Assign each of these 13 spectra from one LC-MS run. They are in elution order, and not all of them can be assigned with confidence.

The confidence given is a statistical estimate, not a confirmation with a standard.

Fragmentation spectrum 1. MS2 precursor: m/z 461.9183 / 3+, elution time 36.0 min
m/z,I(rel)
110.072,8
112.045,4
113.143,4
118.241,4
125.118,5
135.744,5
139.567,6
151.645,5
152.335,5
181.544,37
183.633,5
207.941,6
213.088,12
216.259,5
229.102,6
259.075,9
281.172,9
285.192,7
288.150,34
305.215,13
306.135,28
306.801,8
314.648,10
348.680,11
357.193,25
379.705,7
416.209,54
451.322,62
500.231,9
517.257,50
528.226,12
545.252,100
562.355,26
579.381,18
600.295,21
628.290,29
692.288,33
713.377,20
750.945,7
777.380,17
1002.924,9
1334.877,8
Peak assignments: {"451.322": "y1 +K(+304.21)", "579.381": "y2 +Q", "288.150": "b2 +RM", "416.209": "b3 +Q", "545.252": "b4 +E", "692.288": "b5 +M(+15.99)", "562.355": "y2-NH3", "528.226": "b4-NH3", "628.290": "b5-CH4SO", "517.257": "a4", "305.215": "tag ion"}
Top candidate: RMQEM(+15.99)LQK(+304.21)
Certainty: very strong, 99%
Modifications: oxidation on M5 and a TMTpro tag on K8
Formula: C51[13C]7H103N15[15N]2O17S2
Error: -0.3 ppm
Bonds covered: 6 of 7
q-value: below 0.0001

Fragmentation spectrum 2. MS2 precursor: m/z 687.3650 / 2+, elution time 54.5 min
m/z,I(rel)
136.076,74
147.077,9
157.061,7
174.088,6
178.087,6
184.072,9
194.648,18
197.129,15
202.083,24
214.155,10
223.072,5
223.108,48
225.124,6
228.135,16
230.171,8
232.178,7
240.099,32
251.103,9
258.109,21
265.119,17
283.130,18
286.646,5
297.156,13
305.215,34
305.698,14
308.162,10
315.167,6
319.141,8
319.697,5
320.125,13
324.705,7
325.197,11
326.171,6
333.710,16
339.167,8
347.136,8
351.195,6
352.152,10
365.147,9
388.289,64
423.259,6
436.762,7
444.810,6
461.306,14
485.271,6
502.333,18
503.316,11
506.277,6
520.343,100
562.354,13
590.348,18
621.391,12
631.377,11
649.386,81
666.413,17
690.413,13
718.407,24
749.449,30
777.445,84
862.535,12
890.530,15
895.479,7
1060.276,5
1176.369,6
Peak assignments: {"283.130": "y2 +YT", "520.343": "b2 +SK(+304.21)", "649.386": "b3 +E", "777.445": "b4 +Q", "890.530": "b5 +L", "265.119": "y2-H2O", "352.152": "y3-H2O", "502.333": "b2-H2O", "503.316": "b2-NH3", "631.377": "b3-H2O", "436.762": "b5-H2O^2", "621.391": "a3", "749.449": "a4", "862.535": "a5", "174.088": "internal NS-CO", "184.072": "internal NS-H2O", "202.083": "internal NS", "223.108": "internal SY-CO", "228.135": "internal LN", "240.099": "internal EQ-H2O", "251.103": "internal SY", "258.109": "internal EQ", "297.156": "internal LNS-H2O", "315.167": "internal LNS", "347.136": "internal NSY-H2O", "365.147": "internal NSY", "562.354": "internal K(+304.21)E", "690.413": "internal K(+304.21)EQ", "136.076": "imm(Y)", "305.215": "tag ion"}
Top candidate: SK(+304.21)EQLNSYT
Certainty: very strong, 98%
Modifications: a TMTpro tag on K2
Formula: C53[13C]7H97N13[15N]2O21
Error: -0.3 ppm
Bonds covered: 5 of 8
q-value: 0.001

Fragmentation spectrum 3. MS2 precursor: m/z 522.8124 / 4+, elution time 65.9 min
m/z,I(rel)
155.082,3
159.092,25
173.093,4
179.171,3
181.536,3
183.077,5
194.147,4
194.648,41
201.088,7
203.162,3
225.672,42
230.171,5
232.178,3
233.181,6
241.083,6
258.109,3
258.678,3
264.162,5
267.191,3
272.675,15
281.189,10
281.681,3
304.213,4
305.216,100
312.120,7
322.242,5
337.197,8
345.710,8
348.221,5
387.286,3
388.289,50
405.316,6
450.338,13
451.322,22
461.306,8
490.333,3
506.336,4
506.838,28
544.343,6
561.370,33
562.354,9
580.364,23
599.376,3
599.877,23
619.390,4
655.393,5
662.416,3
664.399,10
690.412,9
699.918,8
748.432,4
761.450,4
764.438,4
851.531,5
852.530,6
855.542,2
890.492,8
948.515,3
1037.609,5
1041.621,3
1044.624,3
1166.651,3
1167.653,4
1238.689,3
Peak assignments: {"451.322": "y1 +K(+304.21)", "580.364": "y2 +E", "506.838": "y3^2 +K(+304.21)", "599.877": "y4^2 +W", "664.399": "y5^2 +E", "699.918": "y6^2 +A", "764.438": "y7^2 +E", "561.370": "b2 +K(+304.21)Q", "281.189": "b2^2", "690.412": "b3 +E", "345.710": "b3^2", "761.450": "b4 +A", "890.492": "b5 +E", "562.354": "y2-H2O", "281.681": "y2-H2O^2", "655.393": "y5-H2O^2", "544.343": "b2-NH3", "272.675": "b2-NH3^2", "337.197": "b3-NH3^2", "405.316": "a1", "662.416": "a3", "1044.624": "parent^2", "173.093": "internal EA-CO", "183.077": "internal EA-H2O", "201.088": "internal EA", "258.109": "internal QE", "619.390": "internal WK(+304.21)", "748.432": "internal EWK(+304.21)", "159.092": "imm(W)", "305.216": "tag ion"}
Top candidate: K(+304.21)QEAEWK(+304.21)EK(+304.21)
Certainty: strong, 95%
Modifications: a TMTpro tag on K1, a TMTpro tag on K7 and a TMTpro tag on K9
Formula: C76[13C]21H157N17[15N]6O26
Error: +0.4 ppm
Bonds covered: 7 of 8
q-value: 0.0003

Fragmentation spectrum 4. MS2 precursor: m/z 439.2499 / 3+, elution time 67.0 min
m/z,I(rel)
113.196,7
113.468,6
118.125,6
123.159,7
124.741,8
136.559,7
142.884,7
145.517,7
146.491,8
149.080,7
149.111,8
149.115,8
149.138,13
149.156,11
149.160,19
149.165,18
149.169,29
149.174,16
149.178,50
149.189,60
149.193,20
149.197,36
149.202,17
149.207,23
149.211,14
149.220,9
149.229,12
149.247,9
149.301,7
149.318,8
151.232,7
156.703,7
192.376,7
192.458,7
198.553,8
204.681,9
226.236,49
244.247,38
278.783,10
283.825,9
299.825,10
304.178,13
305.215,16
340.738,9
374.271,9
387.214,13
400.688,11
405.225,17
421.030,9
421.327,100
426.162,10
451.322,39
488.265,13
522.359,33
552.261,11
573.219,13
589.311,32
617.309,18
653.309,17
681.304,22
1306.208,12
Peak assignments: {"451.322": "y1 +K(+304.21)", "522.359": "y2 +A", "304.178": "b2 +RF", "405.225": "b3 +T", "552.261": "b4 +M(+15.99)", "681.304": "b5 +E", "387.214": "b3-H2O", "488.265": "b4-CH4SO", "617.309": "b5-CH4SO", "653.309": "a5", "305.215": "tag ion"}
Top candidate: RFTM(+15.99)ELAK(+304.21)
Certainty: strong, 90%
Modifications: oxidation on M4 and a TMTpro tag on K8
Formula: C52[13C]7H99N13[15N]2O16S
Error: -0.9 ppm
Bonds covered: 6 of 7
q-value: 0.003

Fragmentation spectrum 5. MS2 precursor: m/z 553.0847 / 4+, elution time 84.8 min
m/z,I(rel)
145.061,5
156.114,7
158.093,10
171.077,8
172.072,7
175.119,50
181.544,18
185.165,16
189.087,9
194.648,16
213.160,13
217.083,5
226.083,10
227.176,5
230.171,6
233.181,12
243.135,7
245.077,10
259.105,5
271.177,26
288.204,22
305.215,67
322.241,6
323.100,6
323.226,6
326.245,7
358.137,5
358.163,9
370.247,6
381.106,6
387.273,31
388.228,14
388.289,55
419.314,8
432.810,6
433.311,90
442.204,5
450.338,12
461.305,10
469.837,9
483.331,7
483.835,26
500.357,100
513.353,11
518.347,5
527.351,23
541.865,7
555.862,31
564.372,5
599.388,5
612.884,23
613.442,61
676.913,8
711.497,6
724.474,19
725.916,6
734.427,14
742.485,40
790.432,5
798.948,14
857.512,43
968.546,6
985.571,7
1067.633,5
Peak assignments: {"175.119": "y1 +R", "288.204": "y2 +I", "387.273": "y3 +V", "500.357": "y4 +L", "613.442": "y5 +I", "742.485": "y6 +E", "857.512": "y7 +D", "985.571": "y8 +Q", "433.311": "b1 +(+304.21)-K", "483.835": "b3^2 +K(+304.21)T", "527.351": "b4^2 +S", "555.862": "b5^2 +G", "612.884": "b6^2 +N", "676.913": "b7^2 +Q", "734.427": "b8^2 +D", "798.948": "b9^2 +E", "158.093": "y1-NH3", "271.177": "y2-NH3", "370.247": "y3-NH3", "483.331": "y4-NH3", "724.474": "y6-H2O", "968.546": "y8-NH3", "518.347": "b4-H2O^2", "725.916": "b8-NH3^2", "790.432": "b9-NH3^2", "145.061": "internal SG", "171.077": "internal TS-H2O", "172.072": "internal GN", "185.165": "internal LV-CO", "189.087": "internal TS", "213.160": "internal LV", "217.083": "internal DE-CO", "227.176": "internal IL", "243.135": "internal EI", "245.077": "internal DE", "259.105": "internal SGN", "326.245": "internal ILV", "358.137": "internal NQD", "358.163": "internal DEI", "305.215": "tag ion"}
Top candidate: (+304.21)-KK(+304.21)TSGNQDEILVIR
Certainty: very strong, 98%
Modifications: a TMTpro tag on the N-terminus and a TMTpro tag on K2
Formula: C84[13C]14H171N23[15N]4O29
Error: +0.4 ppm
Bonds covered: 12 of 13

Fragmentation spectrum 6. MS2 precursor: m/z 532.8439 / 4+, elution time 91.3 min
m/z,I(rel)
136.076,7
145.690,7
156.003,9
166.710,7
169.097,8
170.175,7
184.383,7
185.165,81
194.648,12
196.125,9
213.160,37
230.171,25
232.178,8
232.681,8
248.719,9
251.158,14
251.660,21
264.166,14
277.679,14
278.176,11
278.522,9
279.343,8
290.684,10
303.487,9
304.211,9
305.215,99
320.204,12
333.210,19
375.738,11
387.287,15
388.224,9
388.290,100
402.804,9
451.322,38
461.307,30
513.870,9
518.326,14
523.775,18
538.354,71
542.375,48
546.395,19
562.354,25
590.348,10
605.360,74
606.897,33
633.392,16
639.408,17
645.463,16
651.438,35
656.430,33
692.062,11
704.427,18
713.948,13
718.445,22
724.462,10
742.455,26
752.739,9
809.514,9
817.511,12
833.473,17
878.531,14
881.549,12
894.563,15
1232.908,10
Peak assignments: {"451.322": "y1 +K(+304.21)", "538.354": "y2 +S", "651.438": "y3 +L", "542.375": "y4^2 +K(+304.21)", "606.897": "y5^2 +E", "656.430": "y6^2 +V", "713.948": "y7^2 +D", "742.455": "y8^2 +G", "639.408": "y9^3 +K(+304.21)", "213.160": "b2 +VL", "645.463": "b3 +K(+304.21)", "817.511": "b5 +GD", "185.165": "a2", "605.360": "internal K(+304.21)GD", "704.427": "internal K(+304.21)GDV", "718.445": "internal LK(+304.21)GD", "305.215": "tag ion"}
Top candidate: VLK(+304.21)GDVEK(+304.21)LSK(+304.21)
Certainty: very strong, 99%
Modifications: a TMTpro tag on K3, a TMTpro tag on K8 and a TMTpro tag on K11
Formula: C78[13C]21H173N17[15N]6O26
Error: +0.8 ppm
Bonds covered: 9 of 10
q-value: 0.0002

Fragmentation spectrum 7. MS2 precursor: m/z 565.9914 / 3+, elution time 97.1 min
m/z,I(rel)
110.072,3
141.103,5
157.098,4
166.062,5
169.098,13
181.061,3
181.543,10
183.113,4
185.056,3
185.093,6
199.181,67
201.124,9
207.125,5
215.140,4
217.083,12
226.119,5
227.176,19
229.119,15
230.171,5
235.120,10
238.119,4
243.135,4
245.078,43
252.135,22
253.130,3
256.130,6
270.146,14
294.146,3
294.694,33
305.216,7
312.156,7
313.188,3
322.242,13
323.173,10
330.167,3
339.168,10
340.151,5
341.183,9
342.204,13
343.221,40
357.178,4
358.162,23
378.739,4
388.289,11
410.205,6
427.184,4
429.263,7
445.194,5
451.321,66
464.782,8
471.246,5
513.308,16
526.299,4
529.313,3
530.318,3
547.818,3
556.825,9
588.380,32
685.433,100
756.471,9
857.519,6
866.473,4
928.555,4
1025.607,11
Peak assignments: {"451.321": "y1 +K(+304.21)", "588.380": "y2 +H", "294.694": "y2^2", "685.433": "y3 +P", "343.221": "y3^2", "756.471": "y4 +A", "378.739": "y4^2", "857.519": "y5 +T", "429.263": "y5^2", "928.555": "y6 +A", "464.782": "y6^2", "1025.607": "y7 +P", "513.308": "y7^2", "556.825": "y8^2 +S", "227.176": "b2 +LL", "342.204": "b3 +D", "471.246": "b4 +E", "547.818": "y8-H2O^2", "199.181": "a2", "141.103": "internal PA-CO", "157.098": "internal SP-CO", "169.098": "internal PA", "183.113": "internal LS-H2O", "185.093": "internal SP", "201.124": "internal LS", "207.125": "internal PH-CO", "215.140": "internal EL-CO", "217.083": "internal DE-CO", "229.119": "internal LD", "235.120": "internal PH", "238.119": "internal SPA-H2O", "243.135": "internal EL", "245.078": "internal DE", "252.135": "internal PAT-H2O", "256.130": "internal SPA", "270.146": "internal PAT", "312.156": "internal ELS-H2O", "330.167": "internal ELS", "340.151": "internal LDE-H2O", "341.183": "internal PATA", "357.178": "internal SPAT", "358.162": "internal LDE", "445.194": "internal DELS", "110.072": "imm(H)", "305.216": "tag ion"}
Top candidate: LLDELSPATAPHK(+304.21)
Certainty: very strong, 99%
Modifications: a TMTpro tag on K13
Formula: C70[13C]7H127N17[15N]2O23
Error: -0.2 ppm
Bonds covered: 11 of 12
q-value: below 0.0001

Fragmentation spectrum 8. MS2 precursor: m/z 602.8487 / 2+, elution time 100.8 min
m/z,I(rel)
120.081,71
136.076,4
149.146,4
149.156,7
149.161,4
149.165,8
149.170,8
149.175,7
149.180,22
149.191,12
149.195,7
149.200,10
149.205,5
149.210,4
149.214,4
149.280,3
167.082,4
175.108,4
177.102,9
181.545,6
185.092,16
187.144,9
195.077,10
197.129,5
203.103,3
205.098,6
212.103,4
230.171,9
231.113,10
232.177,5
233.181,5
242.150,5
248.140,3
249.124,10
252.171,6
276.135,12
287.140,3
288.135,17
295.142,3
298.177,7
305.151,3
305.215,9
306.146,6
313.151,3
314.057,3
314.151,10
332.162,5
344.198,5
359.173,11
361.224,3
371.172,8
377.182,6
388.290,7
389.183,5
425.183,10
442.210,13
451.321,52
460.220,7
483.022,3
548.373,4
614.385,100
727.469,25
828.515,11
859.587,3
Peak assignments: {"451.321": "y1 +K(+304.21)", "614.385": "y2 +Y", "727.469": "y3 +I", "828.515": "y4 +T", "276.135": "b3 +AGF", "377.182": "b4 +T", "359.173": "b4-H2O", "460.220": "b5-H2O", "248.140": "a3", "175.108": "internal TT-CO", "177.102": "internal GF-CO", "185.092": "internal TT-H2O", "203.103": "internal TT", "205.098": "internal GF", "231.113": "internal FT-H2O", "249.124": "internal FT", "288.135": "internal GFT-H2O", "306.146": "internal GFT", "120.081": "imm(F)", "136.076": "imm(Y)", "305.215": "tag ion"}
Top candidate: AGFTTIYK(+304.21)
Certainty: very strong, 99%
Modifications: a TMTpro tag on K8
Formula: C51[13C]7H90N10[15N]2O15
Error: +0.4 ppm
Bonds covered: 5 of 7
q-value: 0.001

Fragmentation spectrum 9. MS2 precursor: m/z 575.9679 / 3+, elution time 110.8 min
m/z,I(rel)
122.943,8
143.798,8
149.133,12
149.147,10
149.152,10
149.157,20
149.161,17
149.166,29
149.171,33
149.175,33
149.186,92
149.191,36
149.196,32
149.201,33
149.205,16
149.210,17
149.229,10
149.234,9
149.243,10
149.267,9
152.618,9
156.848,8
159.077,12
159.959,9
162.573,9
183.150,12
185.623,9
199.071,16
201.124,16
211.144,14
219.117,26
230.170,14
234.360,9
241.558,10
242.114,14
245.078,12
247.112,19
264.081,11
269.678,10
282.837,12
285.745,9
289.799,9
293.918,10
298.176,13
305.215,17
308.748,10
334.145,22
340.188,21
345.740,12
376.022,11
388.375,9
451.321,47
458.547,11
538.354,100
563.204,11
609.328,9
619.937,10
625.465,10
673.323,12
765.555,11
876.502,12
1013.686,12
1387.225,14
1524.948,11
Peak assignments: {"451.321": "y1 +K(+304.21)", "538.354": "y2 +S", "269.678": "y2^2", "247.112": "b2 +M(+15.99)V", "334.145": "b3 +S", "673.323": "b6 +PIE", "609.328": "b6-CH4SO", "219.117": "a2", "298.176": "internal SPI", "340.188": "internal PIE", "305.215": "tag ion"}
Top candidate: M(+15.99)VSPIESAEDLSK(+304.21)
Certainty: weak, 60%
Also possible: anything else - weak, 40%

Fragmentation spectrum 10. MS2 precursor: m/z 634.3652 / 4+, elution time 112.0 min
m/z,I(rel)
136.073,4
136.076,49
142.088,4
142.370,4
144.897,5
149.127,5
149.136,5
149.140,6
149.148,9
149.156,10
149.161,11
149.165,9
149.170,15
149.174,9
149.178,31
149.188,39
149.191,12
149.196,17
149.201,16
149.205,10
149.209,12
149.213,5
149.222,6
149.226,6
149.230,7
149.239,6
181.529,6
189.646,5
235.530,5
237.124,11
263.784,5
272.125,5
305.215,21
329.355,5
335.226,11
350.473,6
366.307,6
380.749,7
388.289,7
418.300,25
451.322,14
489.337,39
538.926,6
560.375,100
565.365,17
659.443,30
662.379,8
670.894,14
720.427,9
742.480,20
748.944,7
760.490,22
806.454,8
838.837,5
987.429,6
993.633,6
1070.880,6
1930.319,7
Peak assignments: {"451.322": "y1 +K(+304.21)", "565.365": "y2 +N", "670.894": "y6^2", "720.427": "y7^2 +V", "748.944": "y8^2 +G", "806.454": "y9^2 +N(+0.98)", "418.300": "b1 +(+304.21)-L", "489.337": "b2 +A", "560.375": "b3 +A", "659.443": "b4 +V", "760.490": "b5 +T", "662.379": "y6-NH3^2", "742.480": "b5-H2O", "272.125": "internal N(+0.98)GV", "136.076": "imm(Y)", "305.215": "tag ion"}
Top candidate: (+304.21)-LAAVTYN(+0.98)GVDNNK(+304.21)NK(+304.21)
Certainty: strong, 90%
Modifications: a TMTpro tag on the N-terminus, deamidation on N7, a TMTpro tag on K13 and a TMTpro tag on K15
Formula: C93[13C]21H187N23[15N]6O34
Error: -0.2 ppm
Bonds covered: 11 of 14

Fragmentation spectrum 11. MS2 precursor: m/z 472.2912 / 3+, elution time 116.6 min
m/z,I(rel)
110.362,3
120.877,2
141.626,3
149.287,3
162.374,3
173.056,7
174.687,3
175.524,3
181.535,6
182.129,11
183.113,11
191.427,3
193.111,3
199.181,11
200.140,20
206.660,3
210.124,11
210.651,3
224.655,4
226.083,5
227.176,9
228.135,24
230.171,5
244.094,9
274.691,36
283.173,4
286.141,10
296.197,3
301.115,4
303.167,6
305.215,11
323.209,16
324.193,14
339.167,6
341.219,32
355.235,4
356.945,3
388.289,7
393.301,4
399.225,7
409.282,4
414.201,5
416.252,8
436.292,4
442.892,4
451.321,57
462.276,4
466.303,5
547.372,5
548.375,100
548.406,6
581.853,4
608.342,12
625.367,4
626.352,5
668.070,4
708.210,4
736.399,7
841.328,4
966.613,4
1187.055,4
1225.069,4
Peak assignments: {"451.321": "y1 +K(+304.21)", "548.375": "y2 +P", "274.691": "y2^2", "228.135": "b2 +QV", "341.219": "b3 +L", "626.352": "b6 +LGD", "210.124": "b2-H2O", "323.209": "b3-H2O", "324.193": "b3-NH3", "436.292": "b4-H2O", "608.342": "b6-H2O", "736.399": "b7-H2O", "200.140": "a2", "173.056": "internal GD", "199.181": "internal LL-CO", "227.176": "internal LL", "244.094": "internal DQ", "286.141": "internal LGD", "301.115": "internal GDQ", "399.225": "internal LLGD", "414.201": "internal LGDQ", "305.215": "tag ion"}
Top candidate: QVLLGDQIPK(+304.21)
Certainty: very strong, 99%
Modifications: a TMTpro tag on K10
Formula: C58[13C]7H112N14[15N]2O18
Error: +0.1 ppm
Bonds covered: 5 of 9
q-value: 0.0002

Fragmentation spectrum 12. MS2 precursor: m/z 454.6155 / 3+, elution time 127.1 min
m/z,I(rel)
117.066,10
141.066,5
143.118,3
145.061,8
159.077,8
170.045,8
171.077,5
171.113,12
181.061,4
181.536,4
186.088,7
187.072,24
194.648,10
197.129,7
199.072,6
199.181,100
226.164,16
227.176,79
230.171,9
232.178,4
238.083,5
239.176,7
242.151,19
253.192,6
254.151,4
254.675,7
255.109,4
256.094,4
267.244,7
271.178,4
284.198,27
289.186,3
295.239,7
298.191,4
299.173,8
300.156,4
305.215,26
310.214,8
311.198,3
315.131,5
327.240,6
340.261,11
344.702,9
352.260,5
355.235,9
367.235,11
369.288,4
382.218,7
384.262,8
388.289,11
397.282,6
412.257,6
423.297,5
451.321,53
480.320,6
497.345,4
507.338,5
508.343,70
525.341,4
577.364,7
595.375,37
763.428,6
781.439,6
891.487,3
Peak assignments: {"451.321": "y1 +K(+304.21)", "226.164": "y1^2", "508.343": "y2 +G", "254.675": "y2^2", "595.375": "y3 +S", "298.191": "y3^2", "577.364": "y3-H2O", "289.186": "y3-H2O^2", "305.215": "tag ion"}
Top candidate: (+304.21)-ARPHSGK(+304.21) isolated at M+1
Certainty: moderate, 65%
Also possible: anything else - very weak, 35%

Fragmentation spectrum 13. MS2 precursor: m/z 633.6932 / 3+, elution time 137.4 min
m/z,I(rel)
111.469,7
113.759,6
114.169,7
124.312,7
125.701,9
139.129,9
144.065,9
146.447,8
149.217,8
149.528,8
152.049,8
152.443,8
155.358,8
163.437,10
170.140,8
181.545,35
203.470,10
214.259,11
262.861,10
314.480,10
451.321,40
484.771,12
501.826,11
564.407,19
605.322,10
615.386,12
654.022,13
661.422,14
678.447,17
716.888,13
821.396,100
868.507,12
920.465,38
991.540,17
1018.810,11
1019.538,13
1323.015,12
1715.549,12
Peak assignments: {"451.321": "y1 +K(+304.21)", "564.407": "y2 +L", "678.447": "y3 +N", "605.322": "b5", "821.396": "b7 +TD", "920.465": "b8 +V", "1019.538": "b9 +V", "661.422": "y3-NH3", "991.540": "a9"}
Top candidate: FRGPFTDVVTTNLK(+304.21)
Certainty: very strong, 99%
Modifications: a TMTpro tag on K14
Formula: C81[13C]7H140N20[15N]2O24
Error: -0.5 ppm
Bonds covered: 7 of 13
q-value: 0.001

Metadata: The sample comes from Mus musculus. The sample: strain: Ts65Dn x B6C3F1 offspring; material: cerebral cortex synaptic fraction; extract: Triton-insoluble synaptic fraction. The peptides come from proteins digested with trypsin. For these measurements the instrument was Orbitrap Fusion.